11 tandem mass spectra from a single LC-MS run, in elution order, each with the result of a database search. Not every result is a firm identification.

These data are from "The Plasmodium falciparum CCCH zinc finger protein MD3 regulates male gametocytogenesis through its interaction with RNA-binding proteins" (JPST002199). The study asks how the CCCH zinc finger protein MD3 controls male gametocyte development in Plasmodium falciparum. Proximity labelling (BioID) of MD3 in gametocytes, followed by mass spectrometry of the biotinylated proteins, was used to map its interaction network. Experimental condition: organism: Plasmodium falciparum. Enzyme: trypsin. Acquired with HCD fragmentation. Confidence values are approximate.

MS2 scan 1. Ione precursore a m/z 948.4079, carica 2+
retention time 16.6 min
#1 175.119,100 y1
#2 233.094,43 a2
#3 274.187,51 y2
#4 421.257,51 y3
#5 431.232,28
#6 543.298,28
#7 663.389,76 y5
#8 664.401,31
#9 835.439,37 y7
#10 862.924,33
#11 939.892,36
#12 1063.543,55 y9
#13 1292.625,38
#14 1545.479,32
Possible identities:
- EMNNDNNNNGDNKFVR as its M+1 isotope (0.85)

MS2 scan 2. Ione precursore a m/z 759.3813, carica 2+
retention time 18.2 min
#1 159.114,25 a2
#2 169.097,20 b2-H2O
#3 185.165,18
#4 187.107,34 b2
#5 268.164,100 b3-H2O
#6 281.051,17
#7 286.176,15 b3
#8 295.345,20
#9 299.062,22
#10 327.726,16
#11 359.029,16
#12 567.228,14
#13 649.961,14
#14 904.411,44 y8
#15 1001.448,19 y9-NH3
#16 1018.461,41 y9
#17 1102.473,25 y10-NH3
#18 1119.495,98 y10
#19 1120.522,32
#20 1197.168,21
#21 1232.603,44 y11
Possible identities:
- VSVITNGTQNNNEK (0.90)

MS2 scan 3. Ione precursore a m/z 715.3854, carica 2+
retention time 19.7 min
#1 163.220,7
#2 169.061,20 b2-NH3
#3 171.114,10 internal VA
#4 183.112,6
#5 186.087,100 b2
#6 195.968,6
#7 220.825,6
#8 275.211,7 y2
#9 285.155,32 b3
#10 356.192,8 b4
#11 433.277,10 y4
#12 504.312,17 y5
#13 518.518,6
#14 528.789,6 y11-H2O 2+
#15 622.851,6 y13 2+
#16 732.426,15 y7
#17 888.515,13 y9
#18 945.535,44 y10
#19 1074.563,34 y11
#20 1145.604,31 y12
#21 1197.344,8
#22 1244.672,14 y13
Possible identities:
- GQVAEGGVLDASAKK (0.99)

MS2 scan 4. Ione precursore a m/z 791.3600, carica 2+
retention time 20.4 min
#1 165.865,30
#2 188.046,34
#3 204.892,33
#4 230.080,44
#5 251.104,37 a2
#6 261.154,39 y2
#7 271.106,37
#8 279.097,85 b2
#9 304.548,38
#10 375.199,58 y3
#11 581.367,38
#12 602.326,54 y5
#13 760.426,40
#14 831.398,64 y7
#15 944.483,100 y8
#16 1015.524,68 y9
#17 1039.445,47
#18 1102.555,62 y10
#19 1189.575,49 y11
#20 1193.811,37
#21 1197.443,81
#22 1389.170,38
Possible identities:
- YDNSSALNDNLNNK (0.99)

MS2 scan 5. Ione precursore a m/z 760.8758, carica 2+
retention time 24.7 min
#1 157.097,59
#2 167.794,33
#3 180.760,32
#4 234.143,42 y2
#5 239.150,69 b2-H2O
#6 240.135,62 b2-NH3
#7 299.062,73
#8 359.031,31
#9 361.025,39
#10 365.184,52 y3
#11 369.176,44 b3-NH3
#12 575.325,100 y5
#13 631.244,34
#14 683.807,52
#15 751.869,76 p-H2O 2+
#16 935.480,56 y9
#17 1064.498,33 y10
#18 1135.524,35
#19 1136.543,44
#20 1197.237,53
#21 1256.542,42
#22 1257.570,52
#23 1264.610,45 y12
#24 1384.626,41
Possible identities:
- QKEAESVCAPIMSK (0.90)

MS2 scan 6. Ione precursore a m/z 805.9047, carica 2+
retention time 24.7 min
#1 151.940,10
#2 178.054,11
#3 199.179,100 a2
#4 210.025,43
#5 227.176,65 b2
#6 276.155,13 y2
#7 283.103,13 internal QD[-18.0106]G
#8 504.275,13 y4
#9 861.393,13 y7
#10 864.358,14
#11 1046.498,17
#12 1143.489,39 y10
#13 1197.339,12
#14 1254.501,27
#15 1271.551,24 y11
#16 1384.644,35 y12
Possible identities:
- IIIQD[-18.0106]GQENNLDEK (0.35)

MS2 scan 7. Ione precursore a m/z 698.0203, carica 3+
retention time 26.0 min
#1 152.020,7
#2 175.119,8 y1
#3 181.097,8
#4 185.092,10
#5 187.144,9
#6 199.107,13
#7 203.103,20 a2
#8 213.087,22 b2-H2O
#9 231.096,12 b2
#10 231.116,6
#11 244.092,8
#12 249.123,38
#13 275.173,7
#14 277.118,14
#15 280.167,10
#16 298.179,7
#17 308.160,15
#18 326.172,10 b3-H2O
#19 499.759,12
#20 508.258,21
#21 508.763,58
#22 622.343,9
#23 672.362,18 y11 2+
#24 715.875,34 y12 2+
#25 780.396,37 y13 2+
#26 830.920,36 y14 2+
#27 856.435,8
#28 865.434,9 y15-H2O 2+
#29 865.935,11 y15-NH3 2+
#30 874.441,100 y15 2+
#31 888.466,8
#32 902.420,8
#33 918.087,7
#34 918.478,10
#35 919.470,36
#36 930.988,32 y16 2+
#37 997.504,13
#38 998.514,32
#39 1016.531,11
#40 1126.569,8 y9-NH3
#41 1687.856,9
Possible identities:
- ETISTESTVTQNVC[+57.0215]PLRR as its M+1 isotope (0.90)

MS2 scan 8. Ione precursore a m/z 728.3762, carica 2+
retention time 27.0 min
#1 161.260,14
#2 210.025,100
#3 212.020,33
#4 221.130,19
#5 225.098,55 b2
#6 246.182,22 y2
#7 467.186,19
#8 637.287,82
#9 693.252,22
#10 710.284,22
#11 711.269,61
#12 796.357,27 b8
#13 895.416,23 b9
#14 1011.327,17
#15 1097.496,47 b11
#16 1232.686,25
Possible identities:
- HSANGSLEVSDIVK (0.90)

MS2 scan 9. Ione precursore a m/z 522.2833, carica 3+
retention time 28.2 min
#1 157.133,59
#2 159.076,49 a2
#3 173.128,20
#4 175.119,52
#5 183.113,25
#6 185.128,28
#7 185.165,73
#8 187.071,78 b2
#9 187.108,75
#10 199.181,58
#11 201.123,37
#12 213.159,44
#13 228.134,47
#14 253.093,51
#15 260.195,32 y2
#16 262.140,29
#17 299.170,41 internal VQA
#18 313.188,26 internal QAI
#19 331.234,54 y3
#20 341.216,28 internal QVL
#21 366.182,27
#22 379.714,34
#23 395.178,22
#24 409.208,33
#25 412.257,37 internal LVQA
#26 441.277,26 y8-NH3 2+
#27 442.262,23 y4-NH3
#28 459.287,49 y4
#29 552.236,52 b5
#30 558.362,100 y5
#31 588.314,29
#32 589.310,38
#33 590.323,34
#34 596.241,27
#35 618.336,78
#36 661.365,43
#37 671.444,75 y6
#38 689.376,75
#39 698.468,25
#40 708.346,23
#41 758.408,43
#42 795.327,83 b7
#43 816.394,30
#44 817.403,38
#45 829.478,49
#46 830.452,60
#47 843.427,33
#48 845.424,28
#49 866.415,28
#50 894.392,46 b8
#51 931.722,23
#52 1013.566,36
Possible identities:
- ADIDHDQVLVQAIK (0.99)

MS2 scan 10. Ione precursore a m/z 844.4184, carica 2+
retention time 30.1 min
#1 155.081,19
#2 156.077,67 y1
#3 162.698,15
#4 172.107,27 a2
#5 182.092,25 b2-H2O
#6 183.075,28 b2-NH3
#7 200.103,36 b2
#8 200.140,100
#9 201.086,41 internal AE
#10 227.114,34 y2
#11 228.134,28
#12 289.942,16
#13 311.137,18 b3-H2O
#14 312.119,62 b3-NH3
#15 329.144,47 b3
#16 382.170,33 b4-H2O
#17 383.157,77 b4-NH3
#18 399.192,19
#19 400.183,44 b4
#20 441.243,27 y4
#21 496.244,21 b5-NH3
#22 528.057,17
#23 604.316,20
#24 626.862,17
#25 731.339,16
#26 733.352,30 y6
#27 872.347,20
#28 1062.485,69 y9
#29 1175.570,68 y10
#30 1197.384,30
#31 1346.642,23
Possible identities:
- QAEAILSNQEYTLAH (0.99)

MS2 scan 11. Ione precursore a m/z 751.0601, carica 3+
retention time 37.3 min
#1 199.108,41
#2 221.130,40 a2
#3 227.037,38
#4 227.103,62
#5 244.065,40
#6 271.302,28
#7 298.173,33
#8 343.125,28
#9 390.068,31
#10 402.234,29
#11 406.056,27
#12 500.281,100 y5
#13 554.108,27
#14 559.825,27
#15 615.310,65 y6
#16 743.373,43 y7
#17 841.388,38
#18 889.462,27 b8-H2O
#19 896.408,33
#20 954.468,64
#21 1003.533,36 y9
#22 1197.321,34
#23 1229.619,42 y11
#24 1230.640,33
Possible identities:
- FTMLKGQTLPEFIQDPNAAK as its M+2 isotope (0.90)